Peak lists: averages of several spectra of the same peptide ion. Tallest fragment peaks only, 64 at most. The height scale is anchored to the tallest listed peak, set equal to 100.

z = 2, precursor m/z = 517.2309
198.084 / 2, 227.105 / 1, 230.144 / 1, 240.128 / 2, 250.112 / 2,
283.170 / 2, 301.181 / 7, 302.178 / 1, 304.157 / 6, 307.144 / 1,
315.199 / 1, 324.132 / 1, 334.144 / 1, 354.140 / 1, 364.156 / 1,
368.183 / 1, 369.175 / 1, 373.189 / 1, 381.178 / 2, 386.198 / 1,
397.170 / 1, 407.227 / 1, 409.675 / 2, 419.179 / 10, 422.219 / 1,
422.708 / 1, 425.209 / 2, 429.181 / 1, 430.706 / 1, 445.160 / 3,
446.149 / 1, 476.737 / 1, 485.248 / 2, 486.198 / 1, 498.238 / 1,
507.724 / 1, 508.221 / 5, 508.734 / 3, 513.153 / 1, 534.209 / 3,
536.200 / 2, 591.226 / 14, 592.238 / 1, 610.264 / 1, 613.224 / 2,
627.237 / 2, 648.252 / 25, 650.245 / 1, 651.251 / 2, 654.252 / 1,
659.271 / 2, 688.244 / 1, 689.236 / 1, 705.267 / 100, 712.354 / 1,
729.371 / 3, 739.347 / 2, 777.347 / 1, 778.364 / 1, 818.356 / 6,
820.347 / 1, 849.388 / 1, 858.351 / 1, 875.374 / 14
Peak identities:
705.267  y7
648.252  y6
875.374  y9
591.226  y5
419.179  y3
818.356  y8
304.157  y2
508.221  prec-H2O 2+
534.209  y4
409.675  y8 2+
198.084  b3-H2O
425.209  b6-H2O
368.183  b5-H2O
688.244  y7-NH3
858.351  y9-NH3
592.238  y5 isotope
429.181  y9-H2O 2+
386.198  b5
Candidate peptides:
- GTGIGGGN(deam)DER [99%]
Modifications: deamidation on N8; Calculated mass: 1032.4472 Da

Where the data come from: Sample origin: Zea mays. Dissociation method: CID.